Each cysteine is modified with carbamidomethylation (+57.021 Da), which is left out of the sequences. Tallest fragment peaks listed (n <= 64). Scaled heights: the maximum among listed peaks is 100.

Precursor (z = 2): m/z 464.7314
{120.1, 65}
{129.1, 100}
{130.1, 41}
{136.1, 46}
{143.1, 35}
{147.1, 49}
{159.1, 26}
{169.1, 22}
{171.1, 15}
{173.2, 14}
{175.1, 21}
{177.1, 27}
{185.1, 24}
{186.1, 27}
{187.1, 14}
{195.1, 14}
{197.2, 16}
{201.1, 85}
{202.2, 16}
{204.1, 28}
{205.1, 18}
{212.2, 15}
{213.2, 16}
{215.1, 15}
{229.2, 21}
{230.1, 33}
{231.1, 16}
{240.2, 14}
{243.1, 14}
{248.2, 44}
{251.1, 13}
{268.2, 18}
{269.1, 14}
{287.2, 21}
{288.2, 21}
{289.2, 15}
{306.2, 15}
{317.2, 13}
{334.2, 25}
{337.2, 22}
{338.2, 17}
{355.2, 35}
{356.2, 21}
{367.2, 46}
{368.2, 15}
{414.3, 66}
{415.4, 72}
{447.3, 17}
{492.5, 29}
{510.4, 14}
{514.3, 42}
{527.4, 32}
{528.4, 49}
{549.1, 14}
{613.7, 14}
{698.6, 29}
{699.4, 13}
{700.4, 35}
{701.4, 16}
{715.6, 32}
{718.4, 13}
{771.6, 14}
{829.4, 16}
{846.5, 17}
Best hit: VEWFYGK
Estimated confidence: high
Modifications: none
Chemical formula: C47H61N9O11
Calculated monoisotopic mass: 927.4491 Da
Source protein: Uncharacterized protein (A0A913X300)
Taxon: Exaiptasia diaphana
Measured neutral mass: 927.448 Da
Residues whose order the peaks leave open: none
Annotated peaks: 147.1 is y1+; 204.1 is y2+; 367.2 is y3+; 514.3 is y4+; 700.4 is y5+; 829.4 is y6+; 229.2 is b2+; 129.1 is y1-H2O+; 186.1 is y2-H2O+; 201.1 is a2+; 415.4 is y6++ or b3+; 120.1 is immonium F; 136.1 is immonium Y; 159.1 is immonium W; 368.2 is y3+ M+1; 701.4 is y5+ M+1

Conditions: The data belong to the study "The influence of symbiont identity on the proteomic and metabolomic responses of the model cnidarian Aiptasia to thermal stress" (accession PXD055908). The sample originates from Exaiptasia diaphana. Sample conditions: material: host tissue fraction (symbionts removed). For digestion, trypsin was used. Note that the data were acquired on Orbitrap Fusion Lumos with HCD fragmentation. Fragments were measured at unit resolution, so match them within 0.5 m/z.